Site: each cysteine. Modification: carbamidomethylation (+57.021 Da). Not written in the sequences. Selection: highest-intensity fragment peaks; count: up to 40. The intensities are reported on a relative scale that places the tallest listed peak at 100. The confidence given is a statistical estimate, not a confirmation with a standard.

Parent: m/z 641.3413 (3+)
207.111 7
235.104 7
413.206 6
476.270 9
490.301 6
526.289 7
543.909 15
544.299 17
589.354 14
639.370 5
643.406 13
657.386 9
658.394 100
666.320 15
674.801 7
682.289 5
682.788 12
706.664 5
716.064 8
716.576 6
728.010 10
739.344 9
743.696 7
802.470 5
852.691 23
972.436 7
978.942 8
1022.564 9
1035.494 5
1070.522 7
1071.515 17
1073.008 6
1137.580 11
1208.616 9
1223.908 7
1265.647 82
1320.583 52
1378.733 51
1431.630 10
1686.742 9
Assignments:
y4	476.27
y5	589.35
y7	802.47
y9	1022.56
y10	1137.58
y11	1208.62
y12	1265.65
y13	1378.73
b5	544.30
b6	657.39
b4-H2O	413.21
b5-H2O	526.29
b6-H2O	639.37
Possible sequences:
1. LESTIIGADGYNVIESLK (0.90)
Elemental formula: C85H140N20O30 | Monoisotopic mass: 1921.0044 Da | Mass error: -1.2 ppm | Intensity explained: 38% | Cleavages seen: 8 of 17 | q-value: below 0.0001 | Protein: CRISPR-associated protein Csb1 (CSP5_1640, A0A1N5W358) | Species: Cuniculiplasma divulgatum | Order not shown by the fragments: L1-I5, G10-Y11, N12-V13, E15-K18

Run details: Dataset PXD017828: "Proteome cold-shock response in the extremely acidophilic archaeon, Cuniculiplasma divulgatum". Source organism: Cuniculiplasma divulgatum. Cells bead-beaten in ammonium bicarbonate with protease inhibitors; RapiGest denaturation, DTT/iodoacetamide, overnight trypsin digestion; glycophosphorylase B standard spiked; nanoACQUITY UPLC with SYNAPT G2-Si label-free quantification. The digest was prepared with trypsin.